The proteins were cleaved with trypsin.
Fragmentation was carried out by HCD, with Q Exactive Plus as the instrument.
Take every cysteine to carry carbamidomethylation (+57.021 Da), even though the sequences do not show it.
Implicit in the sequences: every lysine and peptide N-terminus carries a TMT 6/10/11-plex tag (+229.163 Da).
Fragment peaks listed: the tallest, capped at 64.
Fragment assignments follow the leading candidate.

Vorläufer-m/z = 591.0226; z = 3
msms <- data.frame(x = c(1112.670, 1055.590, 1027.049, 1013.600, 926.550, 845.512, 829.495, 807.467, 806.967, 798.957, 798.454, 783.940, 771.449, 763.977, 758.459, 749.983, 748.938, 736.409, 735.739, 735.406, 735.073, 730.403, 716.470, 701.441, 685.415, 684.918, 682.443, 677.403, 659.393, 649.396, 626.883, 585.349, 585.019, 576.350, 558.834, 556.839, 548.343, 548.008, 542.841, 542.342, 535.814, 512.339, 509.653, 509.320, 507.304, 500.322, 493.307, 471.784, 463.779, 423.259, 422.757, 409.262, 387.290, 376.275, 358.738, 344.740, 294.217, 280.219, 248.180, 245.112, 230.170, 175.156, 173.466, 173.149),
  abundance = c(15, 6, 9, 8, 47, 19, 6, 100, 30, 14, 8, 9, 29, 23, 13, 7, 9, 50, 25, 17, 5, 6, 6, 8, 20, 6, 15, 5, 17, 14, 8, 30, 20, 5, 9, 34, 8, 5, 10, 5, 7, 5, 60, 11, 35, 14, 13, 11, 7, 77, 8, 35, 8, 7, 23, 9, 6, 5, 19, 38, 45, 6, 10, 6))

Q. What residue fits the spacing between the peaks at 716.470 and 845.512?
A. A gap of 129.042 fits glutamate (E), residue mass 129.043.

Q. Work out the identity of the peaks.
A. y1 = 376.28, y4 = 701.44, y5 = 829.50, y6 = 926.55, y6²⁺ = 463.78, y7 = 1055.59, b1²⁺ = 294.22, b2 = 716.47, b2²⁺ = 358.74, b3 = 845.51, b3²⁺ = 423.26, b4²⁺ = 471.78, b5²⁺ = 535.81, precursor-H2O³⁺ = 585.02, precursor-NH3³⁺ = 585.35, cleaved tag = 230.17

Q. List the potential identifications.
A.
* KEEPQPEVK | 99%

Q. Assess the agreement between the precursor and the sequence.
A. Error -2.0 ppm vs. calculated m/z 591.0238.

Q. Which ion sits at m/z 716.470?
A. The peak at m/z 716.470 comes from b2, that is, the first 2 residues (KE), charge 1+.

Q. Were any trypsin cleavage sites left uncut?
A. Total missed: 1 (after K1).

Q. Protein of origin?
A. AMP-activated protein kinase glycogen-binding domain-containing protein (CTHT_0046280, G0S9L1, Chaetomium thermophilum), residues 127 to 135.